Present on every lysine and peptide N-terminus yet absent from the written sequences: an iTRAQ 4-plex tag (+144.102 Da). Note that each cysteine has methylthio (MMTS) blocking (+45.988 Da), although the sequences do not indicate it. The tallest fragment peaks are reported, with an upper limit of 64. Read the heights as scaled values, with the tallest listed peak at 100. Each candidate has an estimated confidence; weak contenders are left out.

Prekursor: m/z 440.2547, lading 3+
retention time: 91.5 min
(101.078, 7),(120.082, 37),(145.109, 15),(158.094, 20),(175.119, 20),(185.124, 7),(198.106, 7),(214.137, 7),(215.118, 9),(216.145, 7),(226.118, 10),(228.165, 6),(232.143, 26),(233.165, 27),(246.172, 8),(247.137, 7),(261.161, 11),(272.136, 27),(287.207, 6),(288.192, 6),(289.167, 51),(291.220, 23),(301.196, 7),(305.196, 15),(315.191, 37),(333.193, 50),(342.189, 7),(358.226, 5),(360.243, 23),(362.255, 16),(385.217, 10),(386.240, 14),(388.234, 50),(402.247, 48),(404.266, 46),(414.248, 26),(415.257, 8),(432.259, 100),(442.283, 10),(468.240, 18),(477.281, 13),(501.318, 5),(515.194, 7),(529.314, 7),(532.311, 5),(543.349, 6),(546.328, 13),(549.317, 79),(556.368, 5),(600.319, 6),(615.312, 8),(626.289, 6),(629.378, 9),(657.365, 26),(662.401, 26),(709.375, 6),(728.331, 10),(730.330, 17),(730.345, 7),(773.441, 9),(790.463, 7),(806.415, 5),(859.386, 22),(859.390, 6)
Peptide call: STVPQIFIGGR
Reliability: 99%
PTMs: only the fixed ones
Chemical formula: C57[13C]3H99N16[15N]O16
Calculated monoisotopic mass: 1317.7527 Da
Precursor mass error: -7.9 ppm
Intensity explained: 63%
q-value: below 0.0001
Precursor neutral mass: 1317.742 Da
Residues whose order the peaks leave open: none
What each peak is: [(120.08, "F immonium"), (145.11, "whole tag"), (158.09, "y1-NH3"), (175.12, "y1"), (215.12, "y2-NH3"), (226.12, "int PQ"), (232.14, "b1"), (233.17, "int IF-CO"), (261.16, "int IF"), (272.14, "y3-NH3"), (289.17, "y3"), (305.20, "a2"), (333.19, "b2"), (385.22, "y4-NH3"), (402.25, "y4"), (404.27, "a3"), (414.25, "b3-H2O"), (432.26, "b3"), (501.32, "a4"), (529.31, "b4"), (549.32, "y5"), (629.38, "a5"), (657.37, "b5"), (662.40, "y6"), (773.44, "y7-NH3"), (790.46, "y7")]

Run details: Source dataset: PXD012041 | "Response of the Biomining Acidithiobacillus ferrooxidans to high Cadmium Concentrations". Organism(s): Acidithiobacillus ferrooxidans ATCC 53993. The study asks how the biomining acidophile Acidithiobacillus ferrooxidans ATCC 53993 copes with high cadmium concentrations. Cells grown without cadmium, cells adapted to 100 mM CdSO4 and cells given a 60 min shock in 75 mM CdSO4 were compared by iTRAQ 4-plex quantitative proteomics. The three labelled samples were pooled into one mix, which was injected three times as technical replicates. Sample conditions: strain: ATCC 53993; material: cells; itraq mix: control (114), adapted to 100 mM CdSO4 (115), 60 min shock in 75 mM CdSO4 (116). The enzyme used for digestion was trypsin. Data acquired on TripleTOF 5600.